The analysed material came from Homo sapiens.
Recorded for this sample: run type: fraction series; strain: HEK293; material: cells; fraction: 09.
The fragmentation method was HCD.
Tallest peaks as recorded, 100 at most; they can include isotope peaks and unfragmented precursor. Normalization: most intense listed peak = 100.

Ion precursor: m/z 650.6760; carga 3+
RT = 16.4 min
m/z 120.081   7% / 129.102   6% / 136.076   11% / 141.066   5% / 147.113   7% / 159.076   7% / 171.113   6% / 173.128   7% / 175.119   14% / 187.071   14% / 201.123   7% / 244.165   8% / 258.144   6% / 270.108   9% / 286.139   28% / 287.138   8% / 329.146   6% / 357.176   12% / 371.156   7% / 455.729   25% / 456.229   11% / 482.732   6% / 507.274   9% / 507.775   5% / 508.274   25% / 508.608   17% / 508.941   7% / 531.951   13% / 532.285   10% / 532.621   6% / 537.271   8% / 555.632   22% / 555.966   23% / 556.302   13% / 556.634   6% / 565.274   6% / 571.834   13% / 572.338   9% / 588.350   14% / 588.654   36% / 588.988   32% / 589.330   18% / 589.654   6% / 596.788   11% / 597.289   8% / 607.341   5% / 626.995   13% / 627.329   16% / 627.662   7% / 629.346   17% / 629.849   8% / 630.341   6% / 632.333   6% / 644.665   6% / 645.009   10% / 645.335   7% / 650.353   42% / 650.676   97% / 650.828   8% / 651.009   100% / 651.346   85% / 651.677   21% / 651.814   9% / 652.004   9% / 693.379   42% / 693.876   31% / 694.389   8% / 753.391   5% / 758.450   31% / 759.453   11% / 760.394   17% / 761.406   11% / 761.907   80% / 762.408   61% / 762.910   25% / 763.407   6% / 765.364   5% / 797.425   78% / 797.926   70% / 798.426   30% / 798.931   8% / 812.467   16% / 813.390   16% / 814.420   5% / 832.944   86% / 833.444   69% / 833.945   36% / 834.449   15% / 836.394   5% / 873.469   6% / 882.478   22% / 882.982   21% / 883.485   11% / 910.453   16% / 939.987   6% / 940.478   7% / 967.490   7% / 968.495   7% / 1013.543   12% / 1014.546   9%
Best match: ADVAAHQDRIDGITIQAR
Confidence: 99%
Competing matches: none
Modifications: none | Calculated mass: 1949.0079 Da | Precursor mass error: -0.9 ppm | Explained intensity: 74% | Protein's organism: Homo sapiens | Measured neutral mass: 1949.006 Da | Residues whose order the peaks leave open: I10-D11, G12-I13, T14-A17
Matched peaks:
a2	159.076
int(VA)	171.113
y1	175.119
b2	187.071
a3	258.144
b3	286.139
b4	357.176
b9^2	482.732
y15^3	555.632
y15^3 13C	555.966
y15^3 13C2	556.302
y15^3 13C3	556.634
b6	565.274
y10^2	571.834
y10^2 13C	572.338
y5	588.350
y16^3	588.654
y16^3 13C	588.988
b11^2	596.788
b11^2 13C	597.289
y17^3	626.995
y17^3 13C	627.329
y17^3 13C2	627.662
y11^2	629.346
y11^2 13C	629.849
precursor^3	650.676
precursor^3 13C	651.009
precursor^3 13C2	651.346
precursor^3 13C3	651.677
y12^2	693.379
y12^2 13C	693.876
y13-NH3^2	753.391
y7	758.450
y7 13C	759.453
y13^2	761.907
y13^2 13C	762.408
y13^2 13C2	762.910
y13^2 13C3	763.407
y14^2	797.425
y14^2 13C	797.926
y14^2 13C2	798.426
y14^2 13C3	798.931
y15^2	832.944
y15^2 13C	833.444
y15^2 13C2	833.945
y15^2 13C3	834.449
y16^2	882.478
y16^2 13C	882.982
y16^2 13C2	883.485
y17^2	939.987